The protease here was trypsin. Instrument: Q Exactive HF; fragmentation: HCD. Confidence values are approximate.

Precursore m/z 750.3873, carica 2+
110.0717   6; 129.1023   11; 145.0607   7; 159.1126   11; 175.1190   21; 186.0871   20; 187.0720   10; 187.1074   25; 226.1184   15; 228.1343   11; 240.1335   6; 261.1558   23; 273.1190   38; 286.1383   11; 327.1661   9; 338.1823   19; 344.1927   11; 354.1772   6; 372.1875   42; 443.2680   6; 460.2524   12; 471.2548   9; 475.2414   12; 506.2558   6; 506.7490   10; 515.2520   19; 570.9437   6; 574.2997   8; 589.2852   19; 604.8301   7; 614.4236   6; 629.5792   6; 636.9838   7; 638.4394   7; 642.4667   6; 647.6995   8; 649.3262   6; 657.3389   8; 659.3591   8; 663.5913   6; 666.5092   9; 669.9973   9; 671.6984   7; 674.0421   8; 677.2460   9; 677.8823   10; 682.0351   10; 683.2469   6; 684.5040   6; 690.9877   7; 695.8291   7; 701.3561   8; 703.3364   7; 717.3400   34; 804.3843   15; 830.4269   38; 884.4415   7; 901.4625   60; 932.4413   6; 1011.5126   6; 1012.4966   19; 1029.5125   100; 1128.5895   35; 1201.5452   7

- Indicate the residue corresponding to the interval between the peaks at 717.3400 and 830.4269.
  The separation is 113.0869, consistent with leucine or isoleucine (L/I) at residue mass 113.0841.

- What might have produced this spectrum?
  VSGQVQALQNHYR (confidence 0.99)

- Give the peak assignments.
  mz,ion
110.07,Imm-H
145.06,int(SG)
159.11,a2
175.12,y1
186.09,int(GQ)
187.11,b2
226.12,b3-H2O
228.13,int(QV)
273.12,int(SGQ)
338.18,y2
344.19,a4
354.18,b4-H2O
372.19,b4
471.25,b5
475.24,y3
506.75,y8-NH3++
589.29,y4
657.34,y11++
717.34,y5
830.43,y6
884.44,y7-NH3
901.46,y7
1012.50,y8-NH3
1029.51,y8
1128.59,y9

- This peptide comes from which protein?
  DNA-directed RNA polymerase, mitochondrial (POLRMT, O00411), residues 519 to 531.

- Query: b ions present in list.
  b2, b4 and b5.